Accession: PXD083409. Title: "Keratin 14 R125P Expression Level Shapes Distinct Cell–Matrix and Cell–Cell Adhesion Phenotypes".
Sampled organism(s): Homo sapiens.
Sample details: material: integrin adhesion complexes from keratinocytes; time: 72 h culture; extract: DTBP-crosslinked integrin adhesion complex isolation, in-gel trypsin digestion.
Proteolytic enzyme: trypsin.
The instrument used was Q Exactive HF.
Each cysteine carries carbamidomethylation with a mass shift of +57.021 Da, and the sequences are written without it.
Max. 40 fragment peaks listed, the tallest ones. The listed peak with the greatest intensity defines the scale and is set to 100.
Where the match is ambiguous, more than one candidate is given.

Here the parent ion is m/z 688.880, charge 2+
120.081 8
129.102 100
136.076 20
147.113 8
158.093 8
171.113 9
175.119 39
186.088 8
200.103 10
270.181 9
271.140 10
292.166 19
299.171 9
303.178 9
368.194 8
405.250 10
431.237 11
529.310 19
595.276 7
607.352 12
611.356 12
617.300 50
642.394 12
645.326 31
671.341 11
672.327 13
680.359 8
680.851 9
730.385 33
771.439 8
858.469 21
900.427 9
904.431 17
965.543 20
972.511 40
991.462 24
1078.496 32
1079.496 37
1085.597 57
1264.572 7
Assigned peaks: 175.119 is y1+, 529.310 is y4+, 642.394 is y5+, 771.439 is y6+, 858.469 is y7+, 972.511 is y8+, 1085.597 is y9+, 607.352 is y10++, 292.166 is b2+, 405.250 is b3+, 158.093 is y1-NH3+, 136.076 is Imm-Y
Likeliest peptide: YKLNSELPKER
Posterior probability: 99%
PTMs: none
Share of listed intensity explained: 34%
Cleavages seen: 8 of 10
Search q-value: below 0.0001
Protein match: Laminin subunit alpha-3 (LAMA3, Q16787)
Position in protein: 2658-2668